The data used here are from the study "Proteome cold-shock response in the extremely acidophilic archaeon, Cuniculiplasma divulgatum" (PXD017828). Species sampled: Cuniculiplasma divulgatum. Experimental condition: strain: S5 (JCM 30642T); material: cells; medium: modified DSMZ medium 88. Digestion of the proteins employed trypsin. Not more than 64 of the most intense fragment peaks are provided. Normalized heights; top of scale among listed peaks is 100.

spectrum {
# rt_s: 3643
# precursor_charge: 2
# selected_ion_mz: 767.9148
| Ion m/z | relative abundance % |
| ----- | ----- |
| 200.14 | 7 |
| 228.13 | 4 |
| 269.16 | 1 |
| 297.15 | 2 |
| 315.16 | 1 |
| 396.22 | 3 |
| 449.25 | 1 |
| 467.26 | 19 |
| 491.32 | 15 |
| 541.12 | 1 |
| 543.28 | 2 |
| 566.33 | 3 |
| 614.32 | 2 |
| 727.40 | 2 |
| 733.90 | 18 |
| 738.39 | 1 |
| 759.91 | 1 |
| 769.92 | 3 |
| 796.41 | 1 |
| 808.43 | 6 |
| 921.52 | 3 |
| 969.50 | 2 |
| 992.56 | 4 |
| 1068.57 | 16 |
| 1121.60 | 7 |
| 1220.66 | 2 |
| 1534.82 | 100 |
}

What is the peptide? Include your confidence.
NISVEAINQVPTHL - 99%

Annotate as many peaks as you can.
a2 200.14, b2 228.13, y2 269.16, b3-H2O 297.15, b3 315.16, b4-H2O 396.22, y4-H2O 449.25, y4 467.26, b5 543.28, y5 566.33, b6 614.32, b7 727.40, y7 808.43, y8 921.52, b9 969.50, y9 992.56, b10 1068.57, y10 1121.60, y11 1220.66, precursor 1534.82

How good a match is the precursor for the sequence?
Theoretical m/z 767.9148; mass error 0.0 ppm.